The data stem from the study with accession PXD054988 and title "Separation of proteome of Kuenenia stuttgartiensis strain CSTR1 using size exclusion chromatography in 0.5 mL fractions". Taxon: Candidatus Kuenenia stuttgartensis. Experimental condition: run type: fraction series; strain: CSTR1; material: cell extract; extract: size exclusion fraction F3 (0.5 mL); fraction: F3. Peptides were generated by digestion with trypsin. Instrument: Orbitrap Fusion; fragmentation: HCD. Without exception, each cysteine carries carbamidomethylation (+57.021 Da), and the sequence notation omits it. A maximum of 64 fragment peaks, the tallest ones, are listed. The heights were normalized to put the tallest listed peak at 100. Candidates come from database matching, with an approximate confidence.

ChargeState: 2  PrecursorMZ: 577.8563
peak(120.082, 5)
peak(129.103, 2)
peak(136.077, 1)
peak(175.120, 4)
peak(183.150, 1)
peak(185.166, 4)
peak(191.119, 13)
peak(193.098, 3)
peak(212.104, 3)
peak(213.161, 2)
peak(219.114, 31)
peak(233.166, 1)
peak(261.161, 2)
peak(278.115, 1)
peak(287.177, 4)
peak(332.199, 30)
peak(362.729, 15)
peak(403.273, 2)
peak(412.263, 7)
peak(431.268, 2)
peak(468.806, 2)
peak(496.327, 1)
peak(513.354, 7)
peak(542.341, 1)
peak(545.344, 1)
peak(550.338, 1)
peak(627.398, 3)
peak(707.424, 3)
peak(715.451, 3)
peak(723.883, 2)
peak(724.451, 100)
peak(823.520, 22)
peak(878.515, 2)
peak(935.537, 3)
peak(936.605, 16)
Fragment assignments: 175.120 y1 +R, 513.354 y4 +PLK, 627.398 y5 +N, 724.451 y6 +P, 362.729 y6^2+, 823.520 y7 +V, 412.263 y7^2+, 936.605 y8 +I, 468.806 y8^2+, 542.341 y9^2+ +F, 219.114 b2 +AF, 332.199 b3 +I, 431.268 b4 +V, 496.327 y4-NH3, 707.424 y6-NH3, 191.119 a2, 403.273 a4, 185.166 internal-IV-CO, 212.104 internal-PN, 213.161 internal-IV, 233.166 internal-FI-CO, 261.161 internal-FI, 550.338 internal-PNPLK, 120.082 immonium F
Peptide: AFIVPNPLKR (prob. 99%)
Formula: C55H91N15O12
Calculated mass: 1153.6972 Da
Error: +0.8 ppm
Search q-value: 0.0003
Precursor neutral mass: 1153.698 Da
Order not shown by the fragments: P7-K9